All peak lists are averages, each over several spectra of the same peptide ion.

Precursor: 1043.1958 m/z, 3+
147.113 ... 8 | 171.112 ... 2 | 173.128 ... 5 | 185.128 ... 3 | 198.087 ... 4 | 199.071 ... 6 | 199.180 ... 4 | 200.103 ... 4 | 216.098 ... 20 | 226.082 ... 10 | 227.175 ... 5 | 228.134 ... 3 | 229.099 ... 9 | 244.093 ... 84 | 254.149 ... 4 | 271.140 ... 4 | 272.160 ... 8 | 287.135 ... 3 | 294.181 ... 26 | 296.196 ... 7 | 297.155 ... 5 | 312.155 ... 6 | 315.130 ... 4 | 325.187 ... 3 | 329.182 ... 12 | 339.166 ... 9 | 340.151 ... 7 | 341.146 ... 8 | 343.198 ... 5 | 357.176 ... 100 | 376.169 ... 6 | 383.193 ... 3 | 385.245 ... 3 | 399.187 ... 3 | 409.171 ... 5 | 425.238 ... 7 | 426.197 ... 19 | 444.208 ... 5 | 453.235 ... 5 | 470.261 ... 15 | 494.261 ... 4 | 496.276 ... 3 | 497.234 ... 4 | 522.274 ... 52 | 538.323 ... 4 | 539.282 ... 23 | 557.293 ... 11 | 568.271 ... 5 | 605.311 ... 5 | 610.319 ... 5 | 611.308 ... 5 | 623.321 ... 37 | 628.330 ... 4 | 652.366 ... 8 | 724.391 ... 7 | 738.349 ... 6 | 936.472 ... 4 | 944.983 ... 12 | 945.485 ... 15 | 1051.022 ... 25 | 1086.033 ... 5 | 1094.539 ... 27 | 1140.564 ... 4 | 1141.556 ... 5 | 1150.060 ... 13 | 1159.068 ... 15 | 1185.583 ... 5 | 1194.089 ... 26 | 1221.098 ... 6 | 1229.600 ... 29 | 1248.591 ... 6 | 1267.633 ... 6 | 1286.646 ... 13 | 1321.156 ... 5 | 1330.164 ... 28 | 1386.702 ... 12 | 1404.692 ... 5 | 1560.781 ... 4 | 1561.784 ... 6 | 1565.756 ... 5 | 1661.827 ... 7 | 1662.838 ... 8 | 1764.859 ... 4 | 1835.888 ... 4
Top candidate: NELLSLAAQSPN[+0.9840]QVTGVRPNGLEDTPMFK (prob. 0.98)
PTMs: deamidation on N12
Molecular formula: C135H219N37O46S
Protein: Multidrug resistance protein MdtF (mdtF, P37637)
Position in protein: 698-726
Species: Escherichia coli
Order not shown by the fragments: N1-E2, A8-Q9, P11-N12, Q13-V14, G16-V17, P19-E23, P26-M27
Labelled peaks: 147.113 is y1, 294.181 is y2, 522.274 is y4, 623.321 is y5, 738.349 is y6, 1248.591 is y11, 1404.692 is y12, 1560.781 is y14, 1661.827 is y15, 944.983 is y17++, 1051.022 is y19++, 1094.539 is y20++, 1194.089 is y22++, 1229.600 is y23++, 244.093 is b2, 357.176 is b3, 470.261 is b4, 557.293 is b5, 605.311 is y5-H2O, 936.472 is y17-NH3++, 1086.033 is y20-NH3++, 1150.060 is y21-NH3++, 1185.583 is y22-NH3++, 1221.098 is y23-NH3++, 1321.156 is y25-NH3++, 226.082 is b2-H2O, 339.166 is b3-H2O, 340.151 is b3-NH3, 453.235 is b4-NH3, 539.282 is b5-H2O, 652.366 is b6-H2O, 724.391 is b7-NH3, 216.098 is a2, 329.182 is a3, 171.112 is GL internal, 185.128 is LA internal, 199.180 is LL-CO internal, 200.103 is AQ internal, 227.175 is LL internal, 228.134 is QV internal, 229.099 is PM internal, 254.149 is SLA-H2O internal, 271.140 is AAQ internal, 272.160 is SLA internal, 287.135 is AQS internal, 341.146 is PN[+0.9840]Q internal, 343.198 is SLAA internal, 376.169 is PMF internal, 385.245 is LSLA internal, 444.208 is N[+0.9840]QVT internal, 945.485 is y17++ M+1, 1561.784 is y14 M+1, 1662.838 is y15 M+1

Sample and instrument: Species sampled: Escherichia coli. Method used for fragmentation: HCD.